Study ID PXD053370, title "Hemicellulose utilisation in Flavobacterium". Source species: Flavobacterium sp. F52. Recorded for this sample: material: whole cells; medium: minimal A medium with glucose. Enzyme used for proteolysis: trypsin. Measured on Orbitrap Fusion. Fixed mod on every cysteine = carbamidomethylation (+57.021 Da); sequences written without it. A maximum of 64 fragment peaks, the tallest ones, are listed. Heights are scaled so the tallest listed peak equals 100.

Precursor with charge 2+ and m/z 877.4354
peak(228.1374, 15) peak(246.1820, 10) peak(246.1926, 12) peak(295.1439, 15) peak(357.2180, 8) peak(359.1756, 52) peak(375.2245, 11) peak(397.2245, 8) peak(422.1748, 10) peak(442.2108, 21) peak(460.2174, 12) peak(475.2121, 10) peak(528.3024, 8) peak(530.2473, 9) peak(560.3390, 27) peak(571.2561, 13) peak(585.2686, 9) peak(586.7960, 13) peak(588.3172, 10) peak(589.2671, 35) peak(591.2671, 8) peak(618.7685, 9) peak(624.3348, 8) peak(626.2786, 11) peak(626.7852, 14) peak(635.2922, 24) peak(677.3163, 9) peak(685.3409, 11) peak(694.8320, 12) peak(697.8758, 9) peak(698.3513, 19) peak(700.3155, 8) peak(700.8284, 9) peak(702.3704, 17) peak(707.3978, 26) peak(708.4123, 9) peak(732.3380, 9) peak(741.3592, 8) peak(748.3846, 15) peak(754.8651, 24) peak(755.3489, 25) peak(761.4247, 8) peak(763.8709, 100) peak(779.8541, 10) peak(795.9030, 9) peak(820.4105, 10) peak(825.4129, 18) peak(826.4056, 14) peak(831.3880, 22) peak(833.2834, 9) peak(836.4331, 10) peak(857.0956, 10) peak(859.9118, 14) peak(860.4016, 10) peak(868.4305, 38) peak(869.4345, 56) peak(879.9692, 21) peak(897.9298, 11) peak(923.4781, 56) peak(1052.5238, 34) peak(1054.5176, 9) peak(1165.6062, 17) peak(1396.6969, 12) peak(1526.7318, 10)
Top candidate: NIMTELESEFGKEVK - near certain
Modifications: none
Formula: C76H124N18O27S
Cleavages seen: 11 of 14
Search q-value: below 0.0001
Protein: ACT_7 domain containing protein (BB050_01407, A0A1G5BJH3)
Location: 35-49
Measured neutral mass: 1752.856 Da
Explained peaks:
m/z 246.1820: y2
m/z 375.2245: y3
m/z 560.3390: y5
m/z 707.3978: y6
m/z 923.4781: y8
m/z 1052.5238: y9
m/z 1165.6062: y10
m/z 698.3513: y12(2+)
m/z 1526.7318: y13
m/z 763.8709: y13(2+)
m/z 820.4105: y14(2+)
m/z 228.1374: b2
m/z 359.1756: b3
m/z 460.2174: b4
m/z 589.2671: b5
m/z 831.3880: b7
m/z 754.8651: b13(2+)
m/z 357.2180: y3-H2O
m/z 755.3489: y13-NH3(2+)
m/z 442.2108: b4-H2O
m/z 571.2561: b5-H2O
m/z 868.4305: p-H2O(2+)